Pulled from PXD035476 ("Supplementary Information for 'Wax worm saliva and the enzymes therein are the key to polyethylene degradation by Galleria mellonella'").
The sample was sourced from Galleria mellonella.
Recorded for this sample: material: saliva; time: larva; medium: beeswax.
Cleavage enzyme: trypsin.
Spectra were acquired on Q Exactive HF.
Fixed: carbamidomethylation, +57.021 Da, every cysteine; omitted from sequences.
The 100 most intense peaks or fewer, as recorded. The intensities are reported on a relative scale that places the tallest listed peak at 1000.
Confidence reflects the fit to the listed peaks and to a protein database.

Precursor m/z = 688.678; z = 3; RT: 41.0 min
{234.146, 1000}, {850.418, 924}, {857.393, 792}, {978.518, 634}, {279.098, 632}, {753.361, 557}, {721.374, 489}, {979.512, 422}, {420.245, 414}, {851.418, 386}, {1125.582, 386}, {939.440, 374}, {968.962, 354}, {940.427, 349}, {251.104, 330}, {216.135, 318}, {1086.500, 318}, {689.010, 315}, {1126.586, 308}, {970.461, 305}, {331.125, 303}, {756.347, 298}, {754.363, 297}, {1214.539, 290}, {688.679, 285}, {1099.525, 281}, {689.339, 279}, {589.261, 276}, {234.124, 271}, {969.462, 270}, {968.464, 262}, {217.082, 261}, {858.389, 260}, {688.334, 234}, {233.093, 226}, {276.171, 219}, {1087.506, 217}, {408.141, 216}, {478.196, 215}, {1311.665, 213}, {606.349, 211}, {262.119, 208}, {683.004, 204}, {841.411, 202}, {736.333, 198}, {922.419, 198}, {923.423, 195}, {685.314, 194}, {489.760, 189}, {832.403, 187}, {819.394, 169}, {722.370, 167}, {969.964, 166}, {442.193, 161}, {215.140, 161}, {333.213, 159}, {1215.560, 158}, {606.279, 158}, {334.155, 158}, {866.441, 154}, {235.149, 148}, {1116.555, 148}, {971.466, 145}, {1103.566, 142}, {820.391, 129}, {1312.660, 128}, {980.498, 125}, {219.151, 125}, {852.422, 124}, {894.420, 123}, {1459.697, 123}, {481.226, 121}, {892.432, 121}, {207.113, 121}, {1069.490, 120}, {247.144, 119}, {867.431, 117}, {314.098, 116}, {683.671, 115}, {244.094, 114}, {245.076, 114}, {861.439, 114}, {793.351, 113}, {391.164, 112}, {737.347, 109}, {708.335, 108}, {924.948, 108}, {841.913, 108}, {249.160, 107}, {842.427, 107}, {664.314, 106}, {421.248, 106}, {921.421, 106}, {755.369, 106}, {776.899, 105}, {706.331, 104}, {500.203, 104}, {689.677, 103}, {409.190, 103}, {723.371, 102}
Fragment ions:
  234.146 y2
  333.213 y3
  420.245 y4
  606.349 y6
  721.374 y7
  850.418 y8
  978.518 y9
  489.760 y9²⁺
  1125.582 y10
  1311.665 y11
  924.948 y15²⁺
  968.464 y16²⁺
  216.135 b2
  753.361 b6
  939.440 b7
  1086.500 b8
  832.403 y8-H2O
  442.193 b4-NH3
  589.261 b5-NH3
  736.333 b6-NH3
  921.421 b7-H2O
  922.419 b7-NH3
  1069.490 b8-NH3
  857.393 b14-H2O²⁺
  683.004 prec-NH3³⁺
  688.679 prec³⁺
  217.082 int(SE)
  234.124 int(NF-CO)
  244.094 int(EN)
  245.076 int(ED)
  262.119 int(NF)
  276.171 int(FK)
  331.125 int(SEN)
  334.155 int(FW)
  391.164 int(ENF)
  409.190 int(NFF)
  478.196 int(SENF)
  481.226 int(FFW)
  235.149 y2 isotope
  421.248 y4 isotope
  689.010 prec³⁺ isotope
  689.339 prec³⁺ 2nd isotope
  689.677 prec³⁺ 3rd isotope
  754.363 b6 isotope
  755.369 b6 2nd isotope
  851.418 y8 isotope
  852.422 y8 2nd isotope
  923.423 b7-NH3 isotope
  968.962 y16²⁺ isotope
  969.462 y16²⁺ 2nd isotope
  969.964 y16²⁺ 3rd isotope
  1087.506 b8 isotope
  1126.586 y10 isotope
  1312.660 y11 isotope
Rank 1: KSENFFWFKEDSVSVSK
Confidence: 99%
Chemical formula: C96H138N22O29
Calculated mass: 2063.0000 Da
Bond coverage: 11 of 16
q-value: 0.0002
Protein's organism: Galleria mellonella
Precursor neutral mass: 2063.012 Da
Order taken from the database: E3-F6, S12-V13, S16-K17